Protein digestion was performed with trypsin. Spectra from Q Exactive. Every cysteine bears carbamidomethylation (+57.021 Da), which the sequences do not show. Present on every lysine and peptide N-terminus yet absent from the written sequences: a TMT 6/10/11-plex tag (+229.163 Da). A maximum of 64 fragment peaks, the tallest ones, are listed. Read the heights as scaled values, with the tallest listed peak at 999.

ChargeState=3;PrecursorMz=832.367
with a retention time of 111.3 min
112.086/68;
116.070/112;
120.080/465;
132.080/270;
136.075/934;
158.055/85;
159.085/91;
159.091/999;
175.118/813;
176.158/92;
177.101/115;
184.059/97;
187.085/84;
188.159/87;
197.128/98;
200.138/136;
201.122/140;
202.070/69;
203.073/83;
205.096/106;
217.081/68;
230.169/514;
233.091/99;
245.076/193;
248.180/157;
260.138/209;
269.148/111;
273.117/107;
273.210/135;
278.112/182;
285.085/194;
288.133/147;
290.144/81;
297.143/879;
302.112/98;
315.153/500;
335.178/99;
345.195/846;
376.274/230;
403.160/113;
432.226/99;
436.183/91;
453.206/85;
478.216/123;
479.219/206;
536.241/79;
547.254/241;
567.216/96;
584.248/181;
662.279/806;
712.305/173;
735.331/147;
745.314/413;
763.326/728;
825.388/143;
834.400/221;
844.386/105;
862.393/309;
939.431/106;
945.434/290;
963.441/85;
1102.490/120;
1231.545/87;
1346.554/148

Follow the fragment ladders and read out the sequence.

Precursor m/z 832.367, charge 3+, neutral mass 2494.079 Da.

y series from the C-terminal end, starting value H2O + H+ (19.018):
y1 175.118: +156.100 = R
y2 290.144: +115.026 = D
y3 453.206: +163.062 = Y
y4 584.248: +131.042 = M
y5 712.305: +128.057 = Q
y6 825.388: +113.083 = L/I
y7 939.431: +114.043 = N
y8 1102.490: +163.059 = Y
y9 1231.545: +129.055 = E
y10 1346.554: +115.009 = D
MH+ exceeds the last y ion by 1148.53, corresponding to residues left unassigned

b series, reading in from the N-terminus, initial value a proton (1.007):
b1 345.195: +344.188 = a gap consistent with D, after taking off the terminal +229.16
b2 432.226: +87.031 = S
b3 547.254: +115.028 = D
b4 662.279: +115.025 = D
b5 763.326: +101.047 = T
b6 862.393: +99.067 = V
b7 963.441: +101.048 = T

b 963.441 plus y 1346.554 differs from the neutral mass plus two protons by 186.10 = W

These steps get as far as [344.188 Da]SDDTVTWDEYNLQMYDR, leaving the gaps open. Read L as L or I.

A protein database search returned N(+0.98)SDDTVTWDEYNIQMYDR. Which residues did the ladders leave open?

The gap of 344.188 is (+229.16)-N(+0.98), calculated 344.190.
Whole peptide: calculated 2494.080 Da, measured 2494.079.

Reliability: confident
Fragment annotation: 112.09 imm R-NH3, 136.08 imm Y, 159.09 imm W, 175.12 y(1), 201.12 internal TV, 217.08 internal DT, 230.17 cleaved tag, 245.08 internal DE, 260.14 internal TW-CO, 273.12 y(2)-NH3, 278.11 internal YN, 288.13 internal TW, 290.14 y(2), 302.11 internal WD, 345.20 b(1), 403.16 internal TWD, 432.23 b(2), 436.18 y(3)-NH3, 453.21 y(3), 547.25 b(3), 567.22 y(4)-NH3, 584.25 y(4), 662.28 b(4), 712.31 y(5), 735.33 a(5), 745.31 b(5)-H2O, 763.33 b(5), 825.39 y(6), 834.40 a(6), 844.39 b(6)-H2O, 862.39 b(6), 939.43 y(7), 945.43 b(7)-H2O, 963.44 b(7), 1102.49 y(8), 1231.55 y(9), 1346.55 y(10)